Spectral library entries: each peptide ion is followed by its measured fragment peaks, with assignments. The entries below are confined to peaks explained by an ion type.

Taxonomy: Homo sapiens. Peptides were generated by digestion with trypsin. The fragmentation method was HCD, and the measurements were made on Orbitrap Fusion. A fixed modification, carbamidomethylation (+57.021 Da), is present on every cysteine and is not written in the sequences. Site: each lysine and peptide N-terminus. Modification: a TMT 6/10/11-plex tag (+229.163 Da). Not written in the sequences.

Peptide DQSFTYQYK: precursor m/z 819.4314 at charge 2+
#1 120.080[4] imm F
#2 136.075[11] imm Y
#3 230.170[100] whole tag
#4 292.129[4] internal-YQ
#5 345.196[45] b1
#6 376.275[36] y1
#7 445.260[13] a2
#8 473.254[24] b2
#9 532.292[13] a3
#10 539.338[34] y2
#11 542.280[4] b3-H2O
#12 560.286[25] b3
#13 650.370[6] y3-NH3
#14 667.396[21] y3
#15 679.359[17] a4
#16 689.340[4] b4-H2O
#17 707.355[24] b4
#18 780.411[9] a5
#19 790.391[10] b5-H2O
#20 808.402[32] b5
#21 810.429[7] precursor-H2O++
#22 810.926[8] precursor-H2O++ iso1
#23 830.460[19] y4
#24 931.508[16] y5
#25 943.471[11] a6
#26 953.455[7] b6-H2O
#27 971.463[21] b6
#28 1071.529[9] a7
#29 1078.571[9] y6
#30 1099.523[29] b7
#31 1165.608[11] y7
#32 1234.595[4] a8
#33 1262.593[9] b8
#34 1276.642[6] y8-NH3
#35 1293.662[10] y8
Confidence in the match: confident

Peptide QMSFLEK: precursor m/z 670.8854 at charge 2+
#1 120.081[17] imm F
#2 230.170[100] whole tag
#3 330.231[8] a1
#4 358.227[16] b1
#5 376.276[34] y1
#6 489.270[7] b2
#7 505.320[6] y2
#8 576.296[9] b3
#9 618.403[6] y3
#10 695.371[4] a4
#11 723.367[7] b4
#12 765.463[4] y4
#13 836.447[6] b5
#14 852.492[6] y5
#15 965.504[6] b6
#16 983.538[10] y6
Confidence in the match: confident